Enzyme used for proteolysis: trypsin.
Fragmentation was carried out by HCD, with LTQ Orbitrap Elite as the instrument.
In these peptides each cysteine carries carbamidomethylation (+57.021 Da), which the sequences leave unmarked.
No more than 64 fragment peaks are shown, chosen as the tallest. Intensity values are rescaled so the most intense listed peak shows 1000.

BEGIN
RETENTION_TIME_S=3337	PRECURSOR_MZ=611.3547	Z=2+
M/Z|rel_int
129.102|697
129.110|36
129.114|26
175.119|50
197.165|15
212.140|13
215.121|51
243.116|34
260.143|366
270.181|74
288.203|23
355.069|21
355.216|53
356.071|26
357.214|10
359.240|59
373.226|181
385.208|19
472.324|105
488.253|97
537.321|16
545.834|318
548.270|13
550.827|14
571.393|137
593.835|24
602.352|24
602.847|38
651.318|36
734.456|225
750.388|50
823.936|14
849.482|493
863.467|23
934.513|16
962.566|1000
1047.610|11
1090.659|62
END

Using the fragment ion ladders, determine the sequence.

Neutral precursor mass: 1220.695 Da, from m/z 611.3547 at charge 2+.

y series, reading in from the C-terminus, initial value water plus a proton (19.018):
y1 175.119: +156.101 = R
y2 288.203: +113.084 = L/I
y3 359.240: +71.037 = A
y4 472.324: +113.084 = L/I
y5 571.393: +99.069 = V
y6 734.456: +163.063 = Y
y7 849.482: +115.026 = D
y8 962.566: +113.084 = L/I
y9 1090.659: +128.093 = K
Between the last y ion and the whole peptide (MH+): 131.04 = M

b-ion ladder, read starting at the N-terminus, from a single proton (1.007):
b2 260.143: +259.136 = a gap that fits K + M (order open)
b3 373.226: +113.083 = L/I
b4 488.253: +115.027 = D
b5 651.318: +163.065 = Y
b6 750.388: +99.070 = V
b7 863.467: +113.079 = L/I
b8 934.513: +71.046 = A
From the last b ion to the whole peptide (MH+ - H2O): 269.18 = a gap that fits L/I + R (order open)

The match is the peptide MKLDYVLALR. Its calculated mass is 1220.695 Da. The masses do not tell L from I, so that choice is not read from the ladders.

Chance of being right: 99%
What each peak is: 129.114 R immonium, 175.119 y1, 243.116 b2-NH3, 260.143 b2, 288.203 y2, 355.216 b3-H2O, 357.214 int KLD, 359.240 y3, 373.226 b3, 472.324 y4, 488.253 b4, 537.321 y9-NH3^2, 545.834 y9^2, 571.393 y5, 602.352 p-H2O^2, 602.847 p-NH3^2, 651.318 b5, 734.456 y6, 750.388 b6, 849.482 y7, 863.467 b7, 934.513 b8, 962.566 y8, 1090.659 y9